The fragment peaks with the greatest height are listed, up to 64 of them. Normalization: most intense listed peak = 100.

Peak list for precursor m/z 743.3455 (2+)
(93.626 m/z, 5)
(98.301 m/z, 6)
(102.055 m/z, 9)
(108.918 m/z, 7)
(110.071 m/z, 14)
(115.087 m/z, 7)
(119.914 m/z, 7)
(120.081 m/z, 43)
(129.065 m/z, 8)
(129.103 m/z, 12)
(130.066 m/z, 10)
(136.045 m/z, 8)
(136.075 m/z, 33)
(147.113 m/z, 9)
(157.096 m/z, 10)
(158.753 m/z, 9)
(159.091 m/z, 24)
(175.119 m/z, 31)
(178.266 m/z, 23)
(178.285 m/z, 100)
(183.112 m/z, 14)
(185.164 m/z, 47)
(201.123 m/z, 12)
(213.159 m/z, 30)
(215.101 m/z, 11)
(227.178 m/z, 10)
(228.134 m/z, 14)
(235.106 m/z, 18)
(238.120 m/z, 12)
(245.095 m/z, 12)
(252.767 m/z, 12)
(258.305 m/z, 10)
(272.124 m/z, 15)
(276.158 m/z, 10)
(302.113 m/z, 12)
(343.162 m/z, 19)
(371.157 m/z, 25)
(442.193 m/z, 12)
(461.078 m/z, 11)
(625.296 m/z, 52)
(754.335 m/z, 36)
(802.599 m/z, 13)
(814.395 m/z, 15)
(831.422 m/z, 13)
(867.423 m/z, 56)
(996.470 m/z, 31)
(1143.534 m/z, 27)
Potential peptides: {"AGVDFELESFSER": "99%"}
Modified residues: none | Formula: C65H96N16O24 | Calculated mass: 1484.6783 Da | Error: -1.3 ppm | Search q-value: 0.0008 | From protein: Carboxypeptidase E (CPE, P16870) | Species: Homo sapiens | Measured neutral mass: 1484.676 Da
Ions assigned: [(175.119, "y1"), (625.296, "y5"), (754.335, "y6"), (867.423, "y7"), (996.470, "y8"), (1143.534, "y9"), (129.065, "b2"), (228.134, "b3"), (343.162, "b4"), (272.124, "internal GVD"), (102.055, "Imm-E"), (120.081, "Imm-F")]

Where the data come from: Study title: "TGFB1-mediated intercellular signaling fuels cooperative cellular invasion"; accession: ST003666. Organism of origin: Homo sapiens. The sample: material: conditioned medium; strain: follower subpopulation. Digestion enzyme: trypsin. Which instrument and fragmentation? Thermo Orbitrap Fusion Lumos Tribrid and HCD.